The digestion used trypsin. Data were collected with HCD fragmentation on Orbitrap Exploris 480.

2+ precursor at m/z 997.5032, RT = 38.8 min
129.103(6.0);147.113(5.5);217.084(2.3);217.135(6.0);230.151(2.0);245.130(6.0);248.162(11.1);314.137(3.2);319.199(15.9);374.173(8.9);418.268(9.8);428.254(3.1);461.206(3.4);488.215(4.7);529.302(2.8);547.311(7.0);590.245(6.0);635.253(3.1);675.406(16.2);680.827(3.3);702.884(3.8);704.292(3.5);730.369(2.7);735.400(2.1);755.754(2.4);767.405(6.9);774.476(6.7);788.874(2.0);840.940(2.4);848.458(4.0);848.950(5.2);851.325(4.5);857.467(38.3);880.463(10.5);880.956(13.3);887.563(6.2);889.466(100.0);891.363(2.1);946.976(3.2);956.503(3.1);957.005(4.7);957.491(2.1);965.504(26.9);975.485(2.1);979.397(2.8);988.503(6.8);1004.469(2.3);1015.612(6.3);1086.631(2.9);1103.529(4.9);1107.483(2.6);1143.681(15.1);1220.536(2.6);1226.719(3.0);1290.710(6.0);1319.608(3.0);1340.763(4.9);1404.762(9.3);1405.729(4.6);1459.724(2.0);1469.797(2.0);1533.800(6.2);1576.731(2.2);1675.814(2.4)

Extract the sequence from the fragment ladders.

Since the precursor at m/z 997.5032 has charge 2+, its neutral mass is 1992.992 Da.

The y series goes from the C-terminus, and its starting value is water plus a proton (19.018):
y1 147.113: +128.095 = K
y2 248.162: +101.049 = T
y3 319.199: +71.037 = A
y4 418.268: +99.069 = V
y5 547.311: +129.043 = E
y6 675.406: +128.095 = K
y7 774.476: +99.070 = V
y8 887.563: +113.087 = L/I
y9 1015.612: +128.049 = Q
y ion 1143.681: +128.069 = possibly Q, or A + G (order not shown)
y ion 1290.710: +147.029 = M(+15.99)
y ion 1404.762: +114.052 = N
y ion 1533.800: +129.038 = E
Last y ion to MH+: 460.20 = a gap that this step does not resolve

b ions: N-terminus first, starting mass one proton (1.007):
b2 217.084: +216.077 = possibly C + L/I, or D + T, or E + S (order not shown)
b3 314.137: +97.053 = P
b4 461.206: +147.069 = F
b5 590.245: +129.039 = E
b6 704.292: +114.047 = N
b7 851.325: +147.033 = M(+15.99)
b ion 979.397: +128.072 = possibly Q, or A + G (order not shown)
b ion 1220.536: +241.139 = possibly L/I + Q (order not shown)
b ion 1319.608: +99.072 = V
b ion 1576.731: +257.123 = possibly A + W, or E + K (order not shown)
b ion 1675.814: +99.083 = V
Beyond the last b ion, up to the whole peptide (MH+, less water): 300.17 = a gap that this step does not resolve

From these steps alone: <gap 216.077>PFENM[Oxidation]<gap 128.072>QLVKEVATK. L = Leu or Ile.

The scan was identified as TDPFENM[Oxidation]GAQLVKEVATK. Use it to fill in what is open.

216.077 = TD (calculated 216.075)
128.072 = GA (calculated 128.059)
Peptide mass: 1992.983 Da (calculated).

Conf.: almost certain
Fragment assignments: 129.103 = y(1)-H2O; 147.113 = y(1); 217.084 = b(2); 217.135 = int(PF-CO); 230.151 = y(2)-H2O; 245.130 = int(PF); 248.162 = y(2); 314.137 = b(3); 319.199 = y(3); 374.173 = int(PFE); 418.268 = y(4); 428.254 = int(KEVA); 461.206 = b(4); 488.215 = int(PFEN); 529.302 = y(5)-H2O; 547.311 = y(5); 590.245 = b(5); 635.253 = int(PFENM[Oxidation]); 675.406 = y(6); 702.884 = y(13) 2+; 704.292 = b(6); 767.405 = y(14) 2+; 774.476 = y(7); 788.874 = b(14) 2+; 840.940 = y(15) 2+; 851.325 = b(7); 857.467 = y(16)-CH4SO 2+; 880.463 = y(16)-H2O 2+; 880.956 = y(16)-NH3 2+; 887.563 = y(8); 889.466 = y(16) 2+; 946.976 = y(17) 2+; 965.504 = precursor-CH4SO 2+; 979.397 = b(9); 988.503 = precursor-H2O 2+; 1015.612 = y(9); 1143.681 = y(11); 1220.536 = b(11); 1226.719 = y(12)-CH4SO; 1290.710 = y(12); 1319.608 = b(12); 1340.763 = y(13)-CH4SO; 1404.762 = y(13); 1469.797 = y(14)-CH4SO; 1533.800 = y(14); 1576.731 = b(14); 1675.814 = b(15)